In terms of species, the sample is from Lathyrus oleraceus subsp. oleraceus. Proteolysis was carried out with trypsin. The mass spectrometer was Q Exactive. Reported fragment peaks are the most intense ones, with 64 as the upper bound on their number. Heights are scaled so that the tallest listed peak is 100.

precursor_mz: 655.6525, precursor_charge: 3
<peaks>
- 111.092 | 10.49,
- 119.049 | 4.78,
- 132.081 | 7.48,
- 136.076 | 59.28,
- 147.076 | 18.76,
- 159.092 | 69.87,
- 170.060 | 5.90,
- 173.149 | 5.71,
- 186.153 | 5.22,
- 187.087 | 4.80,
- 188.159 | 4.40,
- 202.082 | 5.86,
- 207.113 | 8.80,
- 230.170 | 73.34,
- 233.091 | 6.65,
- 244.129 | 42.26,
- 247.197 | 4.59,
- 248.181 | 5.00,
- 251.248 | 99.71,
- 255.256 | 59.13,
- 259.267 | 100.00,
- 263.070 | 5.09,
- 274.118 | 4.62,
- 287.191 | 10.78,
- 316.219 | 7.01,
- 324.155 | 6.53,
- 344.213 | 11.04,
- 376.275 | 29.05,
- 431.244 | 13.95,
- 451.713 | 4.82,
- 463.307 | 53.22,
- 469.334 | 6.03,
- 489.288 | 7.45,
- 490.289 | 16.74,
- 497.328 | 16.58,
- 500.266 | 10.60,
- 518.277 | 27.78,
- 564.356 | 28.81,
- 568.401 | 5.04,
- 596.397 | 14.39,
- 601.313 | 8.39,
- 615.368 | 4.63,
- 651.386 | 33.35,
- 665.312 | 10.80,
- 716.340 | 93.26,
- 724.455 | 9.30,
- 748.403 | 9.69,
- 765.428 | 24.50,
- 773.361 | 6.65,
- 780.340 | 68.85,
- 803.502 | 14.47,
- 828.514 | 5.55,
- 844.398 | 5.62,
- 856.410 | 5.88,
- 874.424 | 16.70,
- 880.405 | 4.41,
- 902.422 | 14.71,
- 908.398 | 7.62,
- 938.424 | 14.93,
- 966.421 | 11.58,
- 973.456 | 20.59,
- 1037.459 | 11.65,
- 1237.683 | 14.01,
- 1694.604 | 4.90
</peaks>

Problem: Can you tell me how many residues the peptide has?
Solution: A total of 13 residues.

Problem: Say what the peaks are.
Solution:
y(1) +K[TMT6plex]	376.275
y(2) +S	463.307
y(3) +T	564.356
y(4) +S	651.386
y(5) +N	765.428
y(7)^2 +AY	500.266
b(1) +[TMT6plex]-N	344.213
b(2) +S	431.244
b(3) +S	518.277
b(4) +M[Oxidation]	665.312
b(5) +D	780.340
b(6) +W	966.421
b(7) +A	1037.459
y(5)-NH3	748.403
b(4)-CH4SO	601.313
b(5)-CH4SO	716.340
b(6)-CH4SO	902.422
b(7)-CH4SO	973.456
a(1)	316.219
a(6)	938.424
imm Y	136.076
imm W	159.092
tag ion	230.170

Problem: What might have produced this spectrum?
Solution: [TMT6plex]-NSSM[Oxidation]DWAYNSTSK[TMT6plex]
How sure: high